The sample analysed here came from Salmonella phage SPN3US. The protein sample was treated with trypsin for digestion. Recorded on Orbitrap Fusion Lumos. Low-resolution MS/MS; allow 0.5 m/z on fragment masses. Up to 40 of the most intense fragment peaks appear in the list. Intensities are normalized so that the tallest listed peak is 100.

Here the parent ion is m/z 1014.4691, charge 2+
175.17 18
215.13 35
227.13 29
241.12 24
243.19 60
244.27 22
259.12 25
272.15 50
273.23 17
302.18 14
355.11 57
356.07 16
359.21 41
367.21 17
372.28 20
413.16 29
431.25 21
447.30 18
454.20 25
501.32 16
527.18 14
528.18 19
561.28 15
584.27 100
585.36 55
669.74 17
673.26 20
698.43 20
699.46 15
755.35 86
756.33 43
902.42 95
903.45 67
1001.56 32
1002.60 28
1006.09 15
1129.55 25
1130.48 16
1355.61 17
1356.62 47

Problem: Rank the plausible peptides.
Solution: IEEEGDPEQVFGNPQSPR (near certain, 99%)

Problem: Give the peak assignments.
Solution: 175.17: y1 | 272.15: y2 | 359.21: y3 | 584.27: y5 | 698.43: y6 | 755.35: y7 | 902.42: y8 | 1001.56: y9 | 1129.55: y10 | 1355.61: y12 | 243.19: b2 | 372.28: b3 | 673.26: b6 | 215.13: a2 | 501.32: b4 or y9++ | 756.33: y7 isotope | 903.45: y8 isotope | 1130.48: y10 isotope

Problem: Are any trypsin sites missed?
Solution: The peptide contains none.

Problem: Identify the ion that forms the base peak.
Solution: mz=584.27; ion=y5; description=the last 5 residues (PQSPR), charge 1+